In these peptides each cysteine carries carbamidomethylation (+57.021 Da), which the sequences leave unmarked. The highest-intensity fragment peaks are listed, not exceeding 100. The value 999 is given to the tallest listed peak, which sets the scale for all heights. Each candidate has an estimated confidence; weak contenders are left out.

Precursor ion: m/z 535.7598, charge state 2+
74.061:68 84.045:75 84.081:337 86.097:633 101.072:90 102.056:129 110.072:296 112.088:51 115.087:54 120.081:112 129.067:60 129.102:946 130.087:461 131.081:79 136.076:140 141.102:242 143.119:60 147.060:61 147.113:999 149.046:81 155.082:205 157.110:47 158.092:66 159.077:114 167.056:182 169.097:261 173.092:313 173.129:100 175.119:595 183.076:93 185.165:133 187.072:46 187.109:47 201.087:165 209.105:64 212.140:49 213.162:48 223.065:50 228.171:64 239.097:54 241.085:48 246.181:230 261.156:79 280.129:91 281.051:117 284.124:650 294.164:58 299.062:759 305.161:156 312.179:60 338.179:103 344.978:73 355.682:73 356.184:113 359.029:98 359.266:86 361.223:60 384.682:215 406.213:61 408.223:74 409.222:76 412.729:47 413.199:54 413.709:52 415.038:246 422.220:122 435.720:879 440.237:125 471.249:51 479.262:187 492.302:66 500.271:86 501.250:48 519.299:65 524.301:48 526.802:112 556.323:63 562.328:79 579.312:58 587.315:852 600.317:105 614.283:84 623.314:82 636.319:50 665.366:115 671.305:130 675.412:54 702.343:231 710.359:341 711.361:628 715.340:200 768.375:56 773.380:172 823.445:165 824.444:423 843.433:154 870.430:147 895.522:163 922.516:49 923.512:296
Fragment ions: {"y1 +R": 175.12, "y3 +SV": 361.22, "y5 +PE": 587.32, "y5^2+": 294.16, "y6 +D": 702.34, "y7 +A": 773.38, "y8 +P": 870.43, "y8^2+": 435.72, "b2 +EA": 201.09, "y1-H2O": 157.11, "y1-NH3": 158.09, "b2-H2O": 183.08, "b3-H2O": 280.13, "a1": 102.06, "a2": 173.09, "int. PAD": 284.12, "imm. E-H2O": 84.05, "imm. R-NH3": 112.09}
Peptide call: EAPADPESVR
ID confidence: 0.99
Could also be: none in contention
Modifications: none | Molecular formula: C44H71N13O18 | Explained intensity: 26% | Cleavages seen: 6 of 9 | From protein: proline--tRNA ligase (Esi_0005_0252, D8LNW5) | Residues: 355-364 | Observed mass: 1069.505 Da | Residues whose order the peaks leave open: E1-A2, P6-E7, S8-V9

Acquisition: Material from Ectocarpus siliculosus was analysed. Recorded for this sample: strain: Ec32; material: histones from isolated nuclei; extract: acid-extracted histones, SDS-PAGE gel band, protease digest. Proteins were proteolysed with trypsin. Instrument = Q Exactive HF-X; fragmentation = HCD.